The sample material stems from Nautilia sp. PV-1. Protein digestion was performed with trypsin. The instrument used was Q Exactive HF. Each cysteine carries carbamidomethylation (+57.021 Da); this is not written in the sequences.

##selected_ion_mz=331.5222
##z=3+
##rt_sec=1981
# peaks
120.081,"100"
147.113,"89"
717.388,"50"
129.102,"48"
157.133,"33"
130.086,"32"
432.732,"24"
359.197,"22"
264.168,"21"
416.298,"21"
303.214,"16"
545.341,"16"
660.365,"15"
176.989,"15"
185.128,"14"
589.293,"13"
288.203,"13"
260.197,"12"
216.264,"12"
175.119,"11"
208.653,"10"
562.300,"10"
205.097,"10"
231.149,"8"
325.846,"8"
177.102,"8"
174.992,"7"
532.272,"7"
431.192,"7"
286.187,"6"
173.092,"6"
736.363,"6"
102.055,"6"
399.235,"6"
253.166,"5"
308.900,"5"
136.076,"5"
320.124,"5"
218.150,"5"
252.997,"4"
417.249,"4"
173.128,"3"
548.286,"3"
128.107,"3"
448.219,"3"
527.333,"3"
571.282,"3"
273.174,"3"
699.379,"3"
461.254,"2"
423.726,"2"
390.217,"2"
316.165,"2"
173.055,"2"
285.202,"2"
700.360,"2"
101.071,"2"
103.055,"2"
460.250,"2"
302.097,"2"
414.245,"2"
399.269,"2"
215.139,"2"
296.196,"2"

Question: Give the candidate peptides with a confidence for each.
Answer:
1) KFGDEIRK - confident

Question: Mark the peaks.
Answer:
147.11 → y1+
303.21 → y2+
416.30 → y3+
208.65 → y3++
545.34 → y4+
273.17 → y4++
660.37 → y5+
717.39 → y6+
359.20 → y6++
432.73 → y7++
448.22 → b4+
423.73 → b7++
129.10 → y1-H2O+
130.09 → y1-NH3+
285.20 → y2-H2O+
286.19 → y2-NH3+
399.27 → y3-NH3+
527.33 → y4-H2O+
264.17 → y4-H2O++
699.38 → y6-H2O+
700.36 → y6-NH3+
316.17 → b3-NH3+
431.19 → b4-NH3+
325.85 → parent-NH3+++
173.06 → int GD
177.10 → int FG-CO
205.10 → int FG
302.10 → int GDE
320.12 → int FGD
399.24 → int EIR
102.06 → imm(E)
120.08 → imm(F)

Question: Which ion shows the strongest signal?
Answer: m/z 120.081, ion imm(F), the immonium ion of phenylalanine.

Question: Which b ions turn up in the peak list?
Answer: b4 and b7.

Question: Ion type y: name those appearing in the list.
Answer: y1, y2, y3, y4, y5, y6 and y7.

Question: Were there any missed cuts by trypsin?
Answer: Yes; the enzyme missed 2, after K1 and R7.